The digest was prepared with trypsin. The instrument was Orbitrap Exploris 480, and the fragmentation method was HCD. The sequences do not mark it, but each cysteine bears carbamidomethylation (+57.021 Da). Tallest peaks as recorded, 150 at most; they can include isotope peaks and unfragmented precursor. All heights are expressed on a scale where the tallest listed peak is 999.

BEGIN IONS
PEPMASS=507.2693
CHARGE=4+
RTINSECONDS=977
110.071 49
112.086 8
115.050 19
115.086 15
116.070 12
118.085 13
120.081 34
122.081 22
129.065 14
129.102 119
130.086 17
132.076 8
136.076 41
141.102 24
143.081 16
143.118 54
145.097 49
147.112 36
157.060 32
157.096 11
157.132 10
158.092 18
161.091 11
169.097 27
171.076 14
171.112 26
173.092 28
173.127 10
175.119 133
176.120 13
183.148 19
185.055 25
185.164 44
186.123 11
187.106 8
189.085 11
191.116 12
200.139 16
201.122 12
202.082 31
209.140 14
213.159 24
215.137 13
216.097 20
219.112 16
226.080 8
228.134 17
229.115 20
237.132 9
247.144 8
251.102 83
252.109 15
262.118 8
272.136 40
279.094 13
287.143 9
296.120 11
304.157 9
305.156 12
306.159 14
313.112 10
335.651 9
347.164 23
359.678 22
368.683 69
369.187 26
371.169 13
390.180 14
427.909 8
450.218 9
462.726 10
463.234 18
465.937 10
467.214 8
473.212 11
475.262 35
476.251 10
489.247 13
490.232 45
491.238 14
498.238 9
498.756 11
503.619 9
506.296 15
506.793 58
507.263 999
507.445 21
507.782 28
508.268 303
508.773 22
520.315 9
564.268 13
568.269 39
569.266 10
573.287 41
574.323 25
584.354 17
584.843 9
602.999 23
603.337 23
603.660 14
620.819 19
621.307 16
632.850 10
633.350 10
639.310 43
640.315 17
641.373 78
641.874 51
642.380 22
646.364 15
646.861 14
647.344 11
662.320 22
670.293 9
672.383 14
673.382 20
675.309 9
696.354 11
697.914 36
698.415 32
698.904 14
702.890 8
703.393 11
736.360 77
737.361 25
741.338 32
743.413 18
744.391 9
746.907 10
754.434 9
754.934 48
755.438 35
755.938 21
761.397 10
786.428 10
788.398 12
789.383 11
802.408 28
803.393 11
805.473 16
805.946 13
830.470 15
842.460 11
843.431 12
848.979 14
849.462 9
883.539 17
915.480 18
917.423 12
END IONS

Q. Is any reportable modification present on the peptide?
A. Modifications to report: none.

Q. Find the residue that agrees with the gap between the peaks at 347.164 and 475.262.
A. The residue matching the gap of 128.098 is lysine (K), residue mass 128.095.

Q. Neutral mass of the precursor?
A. 2025.048 Da, which is the difference m/z − 1.00728 multiplied by 4.

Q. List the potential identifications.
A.
1. SNQSTNINQRPIVVKGDR (confidence 0.90)

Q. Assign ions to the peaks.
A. 112.086 -> immonium R-NH3; 158.092 -> y1-NH3; 175.119 -> y1; 176.120 -> y1 13C; 185.055 -> b2-NH3; 202.082 -> b2; 272.136 -> y2-H2O; 313.112 -> b3-NH3; 347.164 -> y3; 427.909 -> y11 3+; 475.262 -> y4; 503.619 -> y13 3+; 520.315 -> y9 2+; 574.323 -> y5; 584.354 -> y10 2+; 632.850 -> y11-NH3 2+; 633.350 -> y11-NH3 2+ 13C; 641.373 -> y11 2+; 641.874 -> y11 2+ 13C; 642.380 -> y11 2+ 13C2; 697.914 -> y12 2+; 698.415 -> y12 2+ 13C; 754.934 -> y13 2+; 755.438 -> y13 2+ 13C; 755.938 -> y13 2+ 13C2; 805.473 -> y14 2+; 848.979 -> y15 2+; 883.539 -> y8

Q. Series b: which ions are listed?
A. b2.

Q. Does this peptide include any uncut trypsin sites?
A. Cleavage did not occur after K15; the total is 1.

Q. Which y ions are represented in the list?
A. y1, y3, y4, y5, y8, y9, y10, y11, y12, y13, y14 and y15.